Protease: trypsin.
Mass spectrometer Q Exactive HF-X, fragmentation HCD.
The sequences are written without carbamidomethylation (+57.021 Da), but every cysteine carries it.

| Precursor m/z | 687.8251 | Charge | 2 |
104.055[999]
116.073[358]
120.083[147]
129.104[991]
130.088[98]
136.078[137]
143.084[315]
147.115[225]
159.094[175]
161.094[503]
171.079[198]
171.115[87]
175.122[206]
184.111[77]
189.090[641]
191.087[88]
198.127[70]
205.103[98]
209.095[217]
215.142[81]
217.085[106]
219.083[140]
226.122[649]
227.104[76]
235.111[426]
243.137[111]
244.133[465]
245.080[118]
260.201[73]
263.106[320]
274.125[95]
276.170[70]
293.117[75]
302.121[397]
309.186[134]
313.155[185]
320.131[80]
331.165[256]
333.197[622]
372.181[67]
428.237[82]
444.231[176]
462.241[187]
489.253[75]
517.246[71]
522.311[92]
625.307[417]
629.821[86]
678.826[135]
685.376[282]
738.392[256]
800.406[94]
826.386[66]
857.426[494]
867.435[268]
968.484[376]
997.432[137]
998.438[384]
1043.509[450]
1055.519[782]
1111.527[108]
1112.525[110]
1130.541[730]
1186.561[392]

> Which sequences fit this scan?
STMSTEIYEWK, probability 99%

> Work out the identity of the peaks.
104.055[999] imm. M
116.073[358] unassigned
120.083[147] unassigned
129.104[991] y1-H2O
130.088[98] y1-NH3
136.078[137] imm. Y
143.084[315] unassigned
147.115[225] y1
159.094[175] imm. W
161.094[503] a2
171.079[198] b2-H2O
171.115[87] unassigned
175.122[206] unassigned
184.111[77] unassigned
189.090[641] b2
191.087[88] internal MS-CO
198.127[70] unassigned
205.103[98] unassigned
209.095[217] unassigned
215.142[81] internal EI-CO
217.085[106] unassigned
219.083[140] internal MS
226.122[649] unassigned
227.104[76] unassigned
235.111[426] unassigned
243.137[111] internal EI
244.133[465] unassigned
245.080[118] unassigned
260.201[73] unassigned
263.106[320] unassigned
274.125[95] unassigned
276.170[70] unassigned
293.117[75] internal YE
302.121[397] b3-H2O
309.186[134] unassigned
313.155[185] unassigned
320.131[80] b3
331.165[256] unassigned
333.197[622] y2
372.181[67] unassigned
428.237[82] unassigned
444.231[176] y3-H2O
462.241[187] y3
489.253[75] unassigned
517.246[71] unassigned
522.311[92] unassigned
625.307[417] y4
629.821[86] unassigned
678.826[135] prec-H2O(2+)
685.376[282] unassigned
738.392[256] y5
800.406[94] unassigned
826.386[66] unassigned
857.426[494] unassigned
867.435[268] y6
968.484[376] y7
997.432[137] unassigned
998.438[384] unassigned
1043.509[450] unassigned
1055.519[782] y8
1111.527[108] unassigned
1112.525[110] unassigned
1130.541[730] unassigned
1186.561[392] y9
Further peaks fit a co-eluting peptide: DKSWGDYFVTR (2+, m/z 687.34): y1 175.122, b2 244.133, y2 276.170, b3 331.165, b4 517.246, y4 522.311, y5 685.376, y6 800.406, y7 857.426, y8 1043.509, y9 1130.541